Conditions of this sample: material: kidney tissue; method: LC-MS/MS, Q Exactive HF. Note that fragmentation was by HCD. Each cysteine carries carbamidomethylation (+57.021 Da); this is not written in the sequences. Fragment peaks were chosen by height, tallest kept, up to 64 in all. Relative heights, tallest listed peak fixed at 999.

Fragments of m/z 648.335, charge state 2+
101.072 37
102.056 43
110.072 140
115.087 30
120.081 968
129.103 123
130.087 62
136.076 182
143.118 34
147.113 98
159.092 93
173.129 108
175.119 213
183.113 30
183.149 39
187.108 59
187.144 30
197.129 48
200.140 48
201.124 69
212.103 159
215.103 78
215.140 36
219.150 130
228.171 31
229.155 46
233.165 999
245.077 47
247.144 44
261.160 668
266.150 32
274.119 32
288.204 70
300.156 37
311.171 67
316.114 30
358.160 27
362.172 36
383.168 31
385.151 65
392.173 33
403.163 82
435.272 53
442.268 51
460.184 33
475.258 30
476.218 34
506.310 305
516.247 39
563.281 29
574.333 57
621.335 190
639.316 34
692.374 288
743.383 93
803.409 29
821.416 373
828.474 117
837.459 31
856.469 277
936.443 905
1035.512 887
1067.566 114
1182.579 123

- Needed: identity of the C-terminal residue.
  That is arginine (R).

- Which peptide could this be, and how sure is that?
  LFVDEADAFLR
Confidence: 0.99

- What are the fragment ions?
  - y1, 175.119
- y2, 288.204
- y3, 435.272
- y4, 506.310
- y5, 621.335
- y5++, 311.171
- y6, 692.374
- y7, 821.416
- y8, 936.443
- y9, 1035.512
- y10, 1182.579
- b2, 261.160
- b4, 475.258
- y7-H2O, 803.409
- a2, 233.165
- internal-VD-CO, 187.108
- internal-VD, 215.103
- internal-FV-CO, 219.150
- internal-DE, 245.077
- internal-FV, 247.144
- internal-DEA, 316.114
- internal-FVD, 362.172
- imm E, 102.056
- imm F, 120.081